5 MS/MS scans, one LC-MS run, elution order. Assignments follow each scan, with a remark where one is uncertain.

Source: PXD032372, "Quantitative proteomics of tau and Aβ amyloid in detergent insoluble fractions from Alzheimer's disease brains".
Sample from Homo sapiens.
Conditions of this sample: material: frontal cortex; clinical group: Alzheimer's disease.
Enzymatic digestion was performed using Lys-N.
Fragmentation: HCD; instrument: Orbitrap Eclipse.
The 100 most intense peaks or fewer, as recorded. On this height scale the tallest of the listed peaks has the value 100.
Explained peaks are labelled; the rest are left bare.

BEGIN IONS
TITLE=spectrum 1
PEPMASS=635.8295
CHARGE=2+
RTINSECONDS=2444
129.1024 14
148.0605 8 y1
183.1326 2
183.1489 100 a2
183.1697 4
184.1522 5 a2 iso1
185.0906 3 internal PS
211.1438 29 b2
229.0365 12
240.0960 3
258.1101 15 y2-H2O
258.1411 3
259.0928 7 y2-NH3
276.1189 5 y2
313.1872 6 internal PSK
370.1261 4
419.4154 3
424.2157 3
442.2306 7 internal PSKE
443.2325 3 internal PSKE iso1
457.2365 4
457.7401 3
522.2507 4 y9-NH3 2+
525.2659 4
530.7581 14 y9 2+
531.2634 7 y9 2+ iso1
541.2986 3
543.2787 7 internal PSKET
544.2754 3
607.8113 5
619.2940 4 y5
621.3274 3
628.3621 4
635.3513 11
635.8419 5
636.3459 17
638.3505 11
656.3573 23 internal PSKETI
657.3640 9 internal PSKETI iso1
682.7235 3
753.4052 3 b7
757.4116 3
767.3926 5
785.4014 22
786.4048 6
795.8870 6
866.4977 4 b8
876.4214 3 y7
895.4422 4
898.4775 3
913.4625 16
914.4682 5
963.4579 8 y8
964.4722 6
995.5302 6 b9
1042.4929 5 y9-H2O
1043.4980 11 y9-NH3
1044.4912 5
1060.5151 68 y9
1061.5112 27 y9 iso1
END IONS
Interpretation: PLPSKETIEQE (0.99)
Molecular formula: C55H91N13O21 | Monoisotopic mass: 1269.6452 Da | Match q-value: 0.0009 | Protein: Thymosin beta-4 (TMSB4X, P62328) | Measured neutral mass: 1269.644 Da

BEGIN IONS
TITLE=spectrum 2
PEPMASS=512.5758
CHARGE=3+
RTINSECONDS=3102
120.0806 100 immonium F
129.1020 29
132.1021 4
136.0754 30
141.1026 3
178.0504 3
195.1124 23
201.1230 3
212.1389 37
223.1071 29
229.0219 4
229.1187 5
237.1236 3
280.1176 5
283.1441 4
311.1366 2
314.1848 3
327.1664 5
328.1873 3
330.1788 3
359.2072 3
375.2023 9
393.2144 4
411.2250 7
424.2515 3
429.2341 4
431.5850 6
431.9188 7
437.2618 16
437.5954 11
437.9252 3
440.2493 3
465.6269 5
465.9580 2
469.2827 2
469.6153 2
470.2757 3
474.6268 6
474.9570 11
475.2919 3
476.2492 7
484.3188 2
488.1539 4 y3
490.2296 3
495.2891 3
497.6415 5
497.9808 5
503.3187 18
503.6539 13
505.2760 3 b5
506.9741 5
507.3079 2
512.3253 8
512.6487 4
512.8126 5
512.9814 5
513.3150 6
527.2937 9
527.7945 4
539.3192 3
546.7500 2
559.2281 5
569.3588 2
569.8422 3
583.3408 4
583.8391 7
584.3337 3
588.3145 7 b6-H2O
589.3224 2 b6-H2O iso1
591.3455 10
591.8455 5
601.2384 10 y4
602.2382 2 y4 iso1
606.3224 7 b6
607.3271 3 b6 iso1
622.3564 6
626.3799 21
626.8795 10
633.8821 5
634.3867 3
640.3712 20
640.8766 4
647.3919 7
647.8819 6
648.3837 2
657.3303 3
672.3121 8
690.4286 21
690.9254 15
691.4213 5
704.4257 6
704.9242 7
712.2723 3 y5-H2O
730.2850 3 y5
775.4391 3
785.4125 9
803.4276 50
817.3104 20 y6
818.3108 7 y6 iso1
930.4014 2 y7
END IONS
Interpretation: KGTFATLSELH(+57.02)C(+57.02)D (0.60); else KGTFATLSELHC(+57.02)D(+57.02) (0.15); else other (0.25)
These differ only in where the modification sits.
Measured neutral mass: 1534.706 Da

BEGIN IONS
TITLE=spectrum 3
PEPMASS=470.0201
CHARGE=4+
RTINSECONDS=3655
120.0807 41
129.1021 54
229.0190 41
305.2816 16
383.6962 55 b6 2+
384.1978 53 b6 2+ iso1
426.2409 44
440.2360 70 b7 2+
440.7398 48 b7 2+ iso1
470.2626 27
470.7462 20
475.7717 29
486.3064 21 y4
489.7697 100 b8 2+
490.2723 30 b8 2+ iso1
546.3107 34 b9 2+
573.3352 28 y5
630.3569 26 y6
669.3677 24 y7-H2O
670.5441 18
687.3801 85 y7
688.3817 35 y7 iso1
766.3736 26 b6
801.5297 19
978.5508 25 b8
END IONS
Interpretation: KSQIH(+57.02)DIVLVGGSTRIP (0.45); else KSQIHD(+57.02)IVLVGGSTRIP (0.25); else other (0.30)
These differ only in where the modification sits.
Measured neutral mass: 1876.051 Da

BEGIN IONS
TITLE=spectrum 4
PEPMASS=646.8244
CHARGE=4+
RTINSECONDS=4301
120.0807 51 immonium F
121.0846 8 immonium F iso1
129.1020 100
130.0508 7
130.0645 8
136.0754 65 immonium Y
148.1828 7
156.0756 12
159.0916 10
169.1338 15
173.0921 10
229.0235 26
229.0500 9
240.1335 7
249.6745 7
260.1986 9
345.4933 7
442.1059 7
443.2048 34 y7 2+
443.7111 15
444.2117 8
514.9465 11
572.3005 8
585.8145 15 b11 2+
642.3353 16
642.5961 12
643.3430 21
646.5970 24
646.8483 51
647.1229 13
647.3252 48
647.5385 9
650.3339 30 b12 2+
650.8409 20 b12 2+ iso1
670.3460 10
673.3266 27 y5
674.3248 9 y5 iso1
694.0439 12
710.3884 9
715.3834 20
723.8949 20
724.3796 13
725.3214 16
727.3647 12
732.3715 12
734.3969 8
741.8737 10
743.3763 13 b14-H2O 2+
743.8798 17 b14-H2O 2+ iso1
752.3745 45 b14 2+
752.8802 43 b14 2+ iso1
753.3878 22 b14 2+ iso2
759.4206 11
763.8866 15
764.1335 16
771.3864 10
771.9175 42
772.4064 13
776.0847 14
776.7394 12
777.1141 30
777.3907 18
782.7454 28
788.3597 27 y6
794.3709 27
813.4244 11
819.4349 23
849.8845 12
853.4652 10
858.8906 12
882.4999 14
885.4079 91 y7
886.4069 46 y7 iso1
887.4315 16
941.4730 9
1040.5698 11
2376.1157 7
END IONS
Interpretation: KANSVRN(+0.98)AVTQEFGPVPDTARYY (0.40); else KAN(+0.98)SVRNAVTQEFGPVPDTARYY (0.30); else KANSVRNAVTQ(+0.98)EFGPVPDTARYY (0.10); else other (0.20)
These differ only in where the modification sits.
Protein: Aconitate hydratase, mitochondrial (ACO2, Q99798) | Measured neutral mass: 2583.268 Da

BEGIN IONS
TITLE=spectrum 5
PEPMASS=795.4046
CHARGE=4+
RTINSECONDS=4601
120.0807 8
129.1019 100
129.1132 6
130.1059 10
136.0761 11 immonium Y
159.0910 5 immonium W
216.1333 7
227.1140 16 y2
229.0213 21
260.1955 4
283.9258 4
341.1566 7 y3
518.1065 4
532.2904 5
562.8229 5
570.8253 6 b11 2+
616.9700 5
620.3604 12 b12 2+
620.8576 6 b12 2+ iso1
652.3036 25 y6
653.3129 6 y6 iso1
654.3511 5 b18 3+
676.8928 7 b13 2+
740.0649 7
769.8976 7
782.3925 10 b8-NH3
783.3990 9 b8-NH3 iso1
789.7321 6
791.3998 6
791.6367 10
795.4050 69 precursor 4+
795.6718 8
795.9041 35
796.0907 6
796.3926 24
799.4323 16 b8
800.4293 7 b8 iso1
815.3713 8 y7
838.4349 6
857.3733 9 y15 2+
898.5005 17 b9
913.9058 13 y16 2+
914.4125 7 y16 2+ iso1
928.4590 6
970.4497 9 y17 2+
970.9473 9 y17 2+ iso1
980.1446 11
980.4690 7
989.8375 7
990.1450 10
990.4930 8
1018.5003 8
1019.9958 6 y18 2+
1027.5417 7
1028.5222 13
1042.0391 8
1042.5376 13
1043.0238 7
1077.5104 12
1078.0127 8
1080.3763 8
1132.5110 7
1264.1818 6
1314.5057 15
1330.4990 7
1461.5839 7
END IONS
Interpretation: KLGVTANDVKNVIIWGN(+0.98)HSSTQYPDVNHA (0.55); else KLGVTANDVKNVIIWGNHSSTQ(+0.98)YPDVNHA (0.30); else other (0.15)
These differ only in where the modification sits.
Protein: Malate dehydrogenase, cytoplasmic (MDH1, P40925) | Measured neutral mass: 3177.589 Da